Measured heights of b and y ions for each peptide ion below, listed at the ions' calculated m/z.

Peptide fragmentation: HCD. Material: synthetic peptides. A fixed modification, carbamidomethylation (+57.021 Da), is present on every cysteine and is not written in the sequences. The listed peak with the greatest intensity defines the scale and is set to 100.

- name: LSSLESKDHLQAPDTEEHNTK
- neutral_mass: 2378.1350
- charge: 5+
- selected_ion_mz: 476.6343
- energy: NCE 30
mass         I            label
147.113      75           y(1)
201.123      92           b(2)
314.656      20           y(5)++
362.203      31           y(3)
381.176      35           y(10)+++
429.701      59           y(7)++
499.251      63           b(9)++
499.262      63           y(4)
535.741      100          y(9)++
571.260      55           y(10)++
588.283      97           y(15)+++
617.294      85           y(16)+++
628.305      72           y(5)
660.308      68           y(17)+++
698.003      36           y(18)+++
757.348      27           y(6)

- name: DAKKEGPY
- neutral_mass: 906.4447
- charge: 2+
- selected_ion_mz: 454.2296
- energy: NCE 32
mass         I            label
182.081      100          y(1)
187.071      1            b(2)
279.134      4            y(2)
315.166      7            b(3)
363.693      1            b(7)++
443.261      5            b(4)
726.378      19           b(7)

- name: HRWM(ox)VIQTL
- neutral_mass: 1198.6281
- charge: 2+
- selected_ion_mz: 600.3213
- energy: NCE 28
mass         I            label
132.102      15           y(1)
233.150      35           y(2)
294.167      7            b(2)
361.208      10           y(3)
363.679      27           b(5)++
420.221      40           b(6)++
480.247      4            b(3)
484.250      100          b(7)++
534.774      40           b(8)++
627.282      5            b(4)
726.350      22           b(5)
839.435      57           b(6)
967.493      40           b(7)
1062.576     4            y(8)
1068.541     4            b(8)

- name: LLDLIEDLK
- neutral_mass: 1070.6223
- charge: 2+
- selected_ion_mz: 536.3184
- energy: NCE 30
mass         I            label
147.113      3            y(1)
227.175      21           b(2)
260.197      10           y(2)
342.202      20           b(3)
365.721      1            y(6)++
375.224      6            y(3)
455.286      4            b(4)
479.776      1            y(8)++
504.266      11           y(4)
568.370      1            b(5)
617.350      17           y(5)
730.435      16           y(6)
812.440      1            b(7)
845.461      100          y(7)
958.546      20           y(8)

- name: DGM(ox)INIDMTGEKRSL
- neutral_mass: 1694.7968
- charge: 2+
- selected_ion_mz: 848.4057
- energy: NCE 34
mass         I            label
132.102      4            y(1)
173.056      9            b(2)
320.091      100          b(3)
375.235      9            y(3)
433.175      8            b(4)
503.330      32           y(4)
547.218      7            b(5)
575.300      5            y(10)++
632.322      10           y(11)++
661.292      12           b(12)++
688.864      5            y(12)++
689.394      28           y(6)
790.442      27           y(7)
790.892      5            y(14)++
921.482      63           y(8)
1036.509     84           y(9)
1149.593     31           y(10)
1263.636     43           y(11)
1376.720     10           y(12)

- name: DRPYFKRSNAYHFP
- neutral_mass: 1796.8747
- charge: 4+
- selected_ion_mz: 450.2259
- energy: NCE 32
mass         I            label
116.071      100          y(1)
263.139      14           y(2)
272.135      9            b(2)
369.188      3            b(3)
388.868      1            b(9)+++
400.198      1            y(3)
466.902      2            b(11)+++
482.262      1            b(7)++
496.241      1            y(8)++
509.589      1            y(12)+++
512.588      23           b(12)+++
532.251      8            b(4)
560.288      2            y(9)++
561.611      4            b(13)+++
582.799      3            b(9)++
618.318      11           b(10)++
633.823      2            y(10)++
679.320      1            b(5)
699.849      55           b(11)++
768.379      15           b(12)++

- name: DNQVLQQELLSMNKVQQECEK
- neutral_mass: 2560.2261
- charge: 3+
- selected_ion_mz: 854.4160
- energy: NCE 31
mass         I            label
147.113      9            y(1)
230.077      41           b(2)
276.155      7            y(2)
358.136      100          b(3)
436.186      26           y(3)
457.204      40           b(4)
565.229      14           y(4)
647.300      5            y(10)++
690.816      15           y(11)++
693.287      12           y(5)
747.358      12           y(12)++
803.900      11           y(13)++
821.346      26           y(6)
868.421      10           y(14)++
920.414      26           y(7)
932.451      32           y(15)++
996.480      29           y(16)++
1048.509     10           y(8)
1053.022     87           y(17)++
1102.556     34           y(18)++
1162.552     18           y(9)
1166.585     7            y(19)++
1293.593     15           y(10)
1380.625     36           y(11)
1493.709     17           y(12)
1606.793     6            y(13)

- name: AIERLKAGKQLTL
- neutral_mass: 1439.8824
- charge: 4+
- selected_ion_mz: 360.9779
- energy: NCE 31
mass         I            label
132.102      100          y(1)
185.128      34           b(2)
233.150      30           y(2)
356.229      12           b(6)++
391.748      17           b(7)++
403.587      4            b(11)+++
419.594      12           y(11)+++
420.259      9            b(8)++
437.270      3            b(12)+++
457.289      15           y(12)+++
470.272      14           b(4)
484.306      40           b(9)++
548.335      28           b(10)++
583.356      11           b(5)
604.877      7            b(11)++
628.888      11           y(11)++
711.451      17           b(6)
782.488      5            b(7)
839.510      9            b(8)